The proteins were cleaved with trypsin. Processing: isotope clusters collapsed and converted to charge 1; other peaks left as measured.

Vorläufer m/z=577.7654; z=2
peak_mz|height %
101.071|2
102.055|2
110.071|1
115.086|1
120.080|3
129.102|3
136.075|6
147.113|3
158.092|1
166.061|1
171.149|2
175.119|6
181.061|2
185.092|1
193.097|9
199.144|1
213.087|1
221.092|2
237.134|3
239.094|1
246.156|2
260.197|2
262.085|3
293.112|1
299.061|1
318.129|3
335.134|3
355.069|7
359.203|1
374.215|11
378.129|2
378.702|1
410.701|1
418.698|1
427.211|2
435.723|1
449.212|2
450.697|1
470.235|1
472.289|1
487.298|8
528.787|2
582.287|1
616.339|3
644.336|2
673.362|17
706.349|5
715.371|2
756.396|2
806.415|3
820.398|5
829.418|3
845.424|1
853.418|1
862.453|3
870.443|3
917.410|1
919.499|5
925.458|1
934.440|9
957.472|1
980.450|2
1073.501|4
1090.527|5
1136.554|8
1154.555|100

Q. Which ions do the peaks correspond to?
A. 175.119 y1, 246.156 y2, 374.215 y4, 487.298 y5, 616.339 y6, 673.362 y7, 820.398 y8, 410.701 y8++, 934.440 y9, 221.092 b2, 335.134 b3, 158.092 y1-NH3, 756.396 y8-CH4SO, 378.702 y8-CH4SO++, 870.443 y9-CH4SO, 917.410 y9-NH3, 193.097 a2, 102.055 immonium E, 136.075 immonium Y

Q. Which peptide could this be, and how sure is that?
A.
#1 GYNM(+15.99)GEIGAAR - confident, 99%

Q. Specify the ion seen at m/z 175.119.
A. m/z 175.119 = y1; the last residue (R), charge 1+.

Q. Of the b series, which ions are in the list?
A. b2 and b3.

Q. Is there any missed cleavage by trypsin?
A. Zero missed sites.